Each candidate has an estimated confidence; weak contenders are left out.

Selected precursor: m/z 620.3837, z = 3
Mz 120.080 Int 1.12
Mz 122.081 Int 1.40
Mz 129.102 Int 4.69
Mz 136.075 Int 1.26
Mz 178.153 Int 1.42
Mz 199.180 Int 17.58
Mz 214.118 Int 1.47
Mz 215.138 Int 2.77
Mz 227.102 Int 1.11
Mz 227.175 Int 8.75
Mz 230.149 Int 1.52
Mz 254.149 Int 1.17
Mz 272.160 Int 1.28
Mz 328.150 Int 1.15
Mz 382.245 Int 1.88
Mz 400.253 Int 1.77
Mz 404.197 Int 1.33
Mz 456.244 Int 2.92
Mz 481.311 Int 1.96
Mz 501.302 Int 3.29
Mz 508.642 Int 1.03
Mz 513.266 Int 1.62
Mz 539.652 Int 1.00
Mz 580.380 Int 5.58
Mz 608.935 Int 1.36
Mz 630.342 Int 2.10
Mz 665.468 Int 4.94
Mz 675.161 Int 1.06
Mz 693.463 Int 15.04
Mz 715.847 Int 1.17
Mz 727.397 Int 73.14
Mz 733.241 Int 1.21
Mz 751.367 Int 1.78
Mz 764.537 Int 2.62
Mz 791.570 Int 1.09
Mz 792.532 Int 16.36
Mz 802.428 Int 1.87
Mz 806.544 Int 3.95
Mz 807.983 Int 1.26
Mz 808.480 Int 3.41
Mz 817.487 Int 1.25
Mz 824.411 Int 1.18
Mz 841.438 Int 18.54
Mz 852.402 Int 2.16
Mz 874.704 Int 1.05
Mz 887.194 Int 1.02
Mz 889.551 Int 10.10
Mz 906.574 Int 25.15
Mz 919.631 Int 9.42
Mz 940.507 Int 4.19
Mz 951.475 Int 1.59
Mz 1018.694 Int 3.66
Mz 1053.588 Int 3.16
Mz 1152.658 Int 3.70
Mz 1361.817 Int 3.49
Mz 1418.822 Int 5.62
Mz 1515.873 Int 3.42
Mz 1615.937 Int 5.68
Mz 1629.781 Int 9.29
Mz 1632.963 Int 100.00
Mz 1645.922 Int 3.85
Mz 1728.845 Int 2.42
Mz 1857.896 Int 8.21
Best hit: ILPGVKVVIVNPETKGPV (prob. 0.99)
Chemical formula: C87H151N21O23; Calculated monoisotopic mass: 1858.1292 Da; Explained intensity: 67%; Cleavages seen: 11 of 17; Protein: Disco interacting B (DIP2B, F1MLE1); Protein positions: 1446-1463; Protein's organism: Bos taurus; Precursor neutral mass: 1858.129 Da
Annotated peaks:
ion	m/z
y2	215.138
y3	272.160
y4	400.253
y5	501.302
y6	630.342
y7	727.397
y8	841.438
y9	940.507
y10	1053.588
y11	1152.658
y16	1632.963
b2	227.175
b8	806.544
b9	919.631
b10	1018.694
y3-H2O	254.149
y4-H2O	382.245
y8-NH3	824.411
y13-H2O	1361.817
y16-NH3	1615.937
y16-H2O++	807.983
a2	199.180
internal VN	214.118
internal PE	227.102
internal TK	230.149
internal PET	328.150
internal PETK	456.244
internal PGVKV	481.311
internal PETKG	513.266
internal PGVKVV	580.380

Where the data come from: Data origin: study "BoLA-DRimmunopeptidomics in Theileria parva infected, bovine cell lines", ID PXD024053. The biological material was derived from Bos taurus. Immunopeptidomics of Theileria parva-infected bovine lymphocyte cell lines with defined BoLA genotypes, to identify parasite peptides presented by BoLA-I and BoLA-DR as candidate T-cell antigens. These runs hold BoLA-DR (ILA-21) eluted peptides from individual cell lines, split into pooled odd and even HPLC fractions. Cell lysis, BoLA-I depletion then BoLA-DR immunoaffinity capture (ILA-21), acid elution, RP-HPLC fractionation with odd/even pooling; nanoLC-MS/MS on PepMap C18, HCD top20 on Orbitrap Fusion Lumos or Q Exactive HF-X. Digestion enzyme: none used.